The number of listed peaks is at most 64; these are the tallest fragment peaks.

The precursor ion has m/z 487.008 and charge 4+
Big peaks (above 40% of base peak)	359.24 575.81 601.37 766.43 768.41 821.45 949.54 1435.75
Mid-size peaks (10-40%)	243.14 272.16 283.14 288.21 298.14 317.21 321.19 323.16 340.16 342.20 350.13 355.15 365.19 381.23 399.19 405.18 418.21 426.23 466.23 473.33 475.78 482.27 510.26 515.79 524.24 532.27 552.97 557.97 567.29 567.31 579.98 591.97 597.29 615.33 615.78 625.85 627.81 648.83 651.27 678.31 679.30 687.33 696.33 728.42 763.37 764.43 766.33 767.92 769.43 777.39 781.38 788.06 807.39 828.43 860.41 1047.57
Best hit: TATHVGEVSNKGYEIALR (99%)
PTMs: none | Molecular formula: C84H137N25O28 | Calculated monoisotopic mass: 1944.0065 Da | Share of listed intensity explained: 43% | Backbone bonds with an ion: 13 of 17 | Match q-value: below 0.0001 | Protein match: TonB-linked outer membrane protein, SusC/RagA family (SAMN05444388_10450, A0A1M5M556) | Location: 720-737 | Precursor neutral mass: 1944.003 Da | Order not fixed by the main ion series: A2-T3, S9-N10, E14-I15, L17-R18
Annotated peaks: internal NK = 243.14, y2 = 288.21, y3 = 359.24, a5 = 482.27, b5 = 510.26, y15³⁺ = 557.97, b6 = 567.29, y10-NH3²⁺ = 567.31, y10²⁺ = 575.81, y5 = 601.37, y17³⁺ = 615.33, b7-H2O = 678.31, b7 = 696.33, y6 = 764.43, y14²⁺ = 767.92, b8-H2O = 777.39, y7 = 821.45, y8 = 949.54, y13 = 1435.75

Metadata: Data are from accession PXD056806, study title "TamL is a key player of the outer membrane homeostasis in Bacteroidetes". Species sampled: Flavobacterium johnsoniae. Conditions of this sample: medium: CYE medium. Digest: trypsin. Note that the instrument was timsTOF Pro.